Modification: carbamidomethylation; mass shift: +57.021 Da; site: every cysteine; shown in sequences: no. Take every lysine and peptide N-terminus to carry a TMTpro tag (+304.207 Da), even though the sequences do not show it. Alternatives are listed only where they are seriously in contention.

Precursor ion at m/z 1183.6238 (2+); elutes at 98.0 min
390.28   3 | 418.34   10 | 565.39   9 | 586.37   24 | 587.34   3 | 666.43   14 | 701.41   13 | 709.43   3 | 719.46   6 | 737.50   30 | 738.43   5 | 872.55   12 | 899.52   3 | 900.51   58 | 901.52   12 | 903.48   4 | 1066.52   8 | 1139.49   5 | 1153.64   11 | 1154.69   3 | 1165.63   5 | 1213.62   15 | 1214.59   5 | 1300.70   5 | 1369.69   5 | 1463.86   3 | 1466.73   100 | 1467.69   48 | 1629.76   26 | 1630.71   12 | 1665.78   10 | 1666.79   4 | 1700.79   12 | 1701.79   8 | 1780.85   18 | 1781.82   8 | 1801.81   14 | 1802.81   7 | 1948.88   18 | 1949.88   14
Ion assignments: 586.37: y5; 701.41: y6; 903.48: y8; 1066.52: y9; 1213.62: y10; 1369.69: y12; 1466.73: y13; 1629.76: y14; 1700.79: y15; 1801.81: y16; 418.34: b1; 565.39: b2; 666.43: b3; 737.50: b4; 900.51: b5; 1153.64: b8; 1300.70: b9; 1463.86: b10; 1665.78: b12; 1780.85: b13; 719.46: b4-H2O; 390.28: a1; 709.43: a4; 872.55: a5; 1948.88: y17 or b15-NH3; 587.34: y5 13C; 738.43: b4 13C; 901.52: b5 13C; 1154.69: b8 13C; 1214.59: y10 13C; 1467.69: y13 13C; 1630.71: y14 13C; 1666.79: b12 13C; 1701.79: y15 13C; 1781.82: b13 13C; 1802.81: y16 13C
Best candidate: LFTAYPGVFYSDDGQILR [99%]
Mods: only the fixed ones; Molecular formula: C105[13C]7H165N23[15N]2O31; Calculated monoisotopic mass: 2365.2279 Da

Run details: This one is from Streptomyces formicae. Experimental condition: material: whole-cell biomass; medium: SFM agar; time: 5 days growth. Proteins were cut into peptides with trypsin. The instrument in this experiment was Orbitrap Eclipse; ions were fragmented by CID. Fragment m/z values are accurate only to about 0.5.